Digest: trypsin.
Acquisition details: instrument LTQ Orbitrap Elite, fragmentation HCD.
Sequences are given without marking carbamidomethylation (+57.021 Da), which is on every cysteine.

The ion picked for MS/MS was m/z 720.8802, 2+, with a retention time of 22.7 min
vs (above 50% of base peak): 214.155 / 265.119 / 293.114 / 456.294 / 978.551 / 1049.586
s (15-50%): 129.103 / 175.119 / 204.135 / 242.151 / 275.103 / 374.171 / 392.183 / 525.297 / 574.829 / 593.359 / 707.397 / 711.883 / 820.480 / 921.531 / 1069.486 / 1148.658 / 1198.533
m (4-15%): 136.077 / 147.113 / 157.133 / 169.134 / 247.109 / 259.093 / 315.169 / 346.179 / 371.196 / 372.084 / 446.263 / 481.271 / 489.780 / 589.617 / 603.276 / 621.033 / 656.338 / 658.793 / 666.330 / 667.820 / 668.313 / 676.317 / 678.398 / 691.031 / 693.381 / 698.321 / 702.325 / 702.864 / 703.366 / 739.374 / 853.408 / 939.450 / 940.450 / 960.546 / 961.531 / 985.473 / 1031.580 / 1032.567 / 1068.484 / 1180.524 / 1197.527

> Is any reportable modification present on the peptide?
No, none to report.

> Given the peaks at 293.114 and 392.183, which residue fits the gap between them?
gap=99.069; residue=valine (V); residue mass=99.068

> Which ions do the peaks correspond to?
136.077 [immonium Y]; 175.119 [y1]; 265.119 [a2]; 275.103 [b2-H2O]; 293.114 [b2]; 374.171 [b3-H2O]; 392.183 [b3]; 456.294 [y4]; 481.271 [y9-NH3²⁺]; 489.780 [y9²⁺]; 525.297 [y10²⁺]; 574.829 [y11²⁺]; 593.359 [y5]; 603.276 [b6-H2O]; 707.397 [y6]; 711.883 [precursor-H2O²⁺]; 820.480 [y7]; 921.531 [y8]; 960.546 [y9-H2O]; 961.531 [y9-NH3]; 978.551 [y9]; 985.473 [b9]; 1031.580 [y10-H2O]; 1032.567 [y10-NH3]; 1049.586 [y10]; 1148.658 [y11]

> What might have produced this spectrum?
1. EYVAGTINHPAIR, high

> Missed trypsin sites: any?
There are none.

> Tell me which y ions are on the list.
y1, y4, y5, y6, y7, y8, y9, y10 and y11.

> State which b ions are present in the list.
b2, b3 and b9.

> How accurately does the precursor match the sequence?
The deviation from the calculated m/z of 720.8833 is -4.3 ppm.